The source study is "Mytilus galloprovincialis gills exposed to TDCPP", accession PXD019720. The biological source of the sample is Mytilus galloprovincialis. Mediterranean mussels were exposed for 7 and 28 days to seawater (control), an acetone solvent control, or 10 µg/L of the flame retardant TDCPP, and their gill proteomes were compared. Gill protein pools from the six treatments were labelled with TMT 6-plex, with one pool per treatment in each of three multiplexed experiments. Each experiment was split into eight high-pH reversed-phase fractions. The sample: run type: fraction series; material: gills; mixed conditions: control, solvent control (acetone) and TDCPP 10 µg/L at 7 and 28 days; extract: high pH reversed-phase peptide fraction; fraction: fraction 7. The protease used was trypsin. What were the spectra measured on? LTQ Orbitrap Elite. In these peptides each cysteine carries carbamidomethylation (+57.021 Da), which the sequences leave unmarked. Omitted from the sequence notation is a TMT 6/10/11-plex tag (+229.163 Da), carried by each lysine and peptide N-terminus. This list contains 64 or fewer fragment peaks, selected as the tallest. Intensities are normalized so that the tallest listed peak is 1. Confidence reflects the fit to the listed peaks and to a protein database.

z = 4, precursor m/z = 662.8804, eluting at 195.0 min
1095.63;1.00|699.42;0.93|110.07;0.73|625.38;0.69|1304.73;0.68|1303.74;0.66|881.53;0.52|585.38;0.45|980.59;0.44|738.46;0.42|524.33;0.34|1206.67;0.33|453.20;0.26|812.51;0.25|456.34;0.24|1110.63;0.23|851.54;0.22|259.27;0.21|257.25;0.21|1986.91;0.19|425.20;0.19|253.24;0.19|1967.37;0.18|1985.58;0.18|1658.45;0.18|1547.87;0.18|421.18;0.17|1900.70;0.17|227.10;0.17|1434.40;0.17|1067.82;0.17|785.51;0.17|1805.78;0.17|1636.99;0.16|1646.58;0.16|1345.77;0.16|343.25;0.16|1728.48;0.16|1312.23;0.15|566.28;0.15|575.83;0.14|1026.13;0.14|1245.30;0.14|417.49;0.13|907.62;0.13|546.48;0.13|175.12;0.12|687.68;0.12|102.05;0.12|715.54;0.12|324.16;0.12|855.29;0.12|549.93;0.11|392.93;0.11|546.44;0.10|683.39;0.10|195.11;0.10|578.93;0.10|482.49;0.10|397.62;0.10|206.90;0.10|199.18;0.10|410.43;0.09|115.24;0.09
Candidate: LLENLS(-h2o)VDHLPPEEIITHVLR
P(correct): 75%
Close rivals: LLENLSVD(-h2o)HLPPEEIITHVLR, probability 15%
Same sequence; the site is what is uncertain.
Species: Mytilus galloprovincialis | Neutral mass: 2647.492 Da
What each peak is for the leading candidate: Imm-E = 102.05, Imm-H = 110.07, y1+ = 175.12, internal-PP = 195.11, internal-PE = 227.10, internal-PPE = 324.16, b1+ = 343.25, internal-S(-h2o)VDH = 421.18, internal-PPEE = 453.20, b2+ = 456.34, y4+ = 524.33, internal-PPEEI = 566.28, b3+ = 585.38, y5+ = 625.38, b4+ = 699.42, y6+ = 738.46, b5+ = 812.51, y7+ = 851.54, b6+ = 881.53, b7+ = 980.59, b8+ = 1095.63, y10+ = 1206.67, y11+ = 1303.74, y11+ isotope = 1304.73, b10+ = 1345.77